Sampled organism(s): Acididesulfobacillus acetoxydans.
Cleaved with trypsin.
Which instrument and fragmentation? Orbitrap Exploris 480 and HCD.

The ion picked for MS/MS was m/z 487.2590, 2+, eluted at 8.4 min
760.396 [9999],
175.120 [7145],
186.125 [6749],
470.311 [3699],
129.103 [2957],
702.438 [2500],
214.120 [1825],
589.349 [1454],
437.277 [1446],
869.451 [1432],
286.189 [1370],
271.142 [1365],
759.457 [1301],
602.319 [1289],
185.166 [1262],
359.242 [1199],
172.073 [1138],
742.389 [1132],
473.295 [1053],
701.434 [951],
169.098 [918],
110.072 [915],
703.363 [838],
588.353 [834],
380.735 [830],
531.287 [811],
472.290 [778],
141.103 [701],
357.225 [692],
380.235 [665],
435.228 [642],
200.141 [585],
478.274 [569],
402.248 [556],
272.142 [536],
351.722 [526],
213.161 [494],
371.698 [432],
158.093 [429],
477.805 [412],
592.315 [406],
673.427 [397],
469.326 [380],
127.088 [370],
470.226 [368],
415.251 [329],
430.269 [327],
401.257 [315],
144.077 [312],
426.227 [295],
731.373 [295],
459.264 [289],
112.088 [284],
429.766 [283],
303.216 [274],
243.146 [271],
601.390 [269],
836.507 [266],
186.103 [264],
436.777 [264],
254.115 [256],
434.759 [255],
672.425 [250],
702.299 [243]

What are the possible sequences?
NVGTAEINR
Posterior probability: 0.99

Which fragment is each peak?
immonium R-NH3	112.09
y1-NH3	158.09
y1	175.12
a2	186.13
b2	214.12
a3	243.15
b3-NH3	254.12
b3	271.14
y7-H2O++	371.70
y3	402.25
y4	531.29
y5	602.32
y6	703.36
y7-H2O	742.39
y7	760.40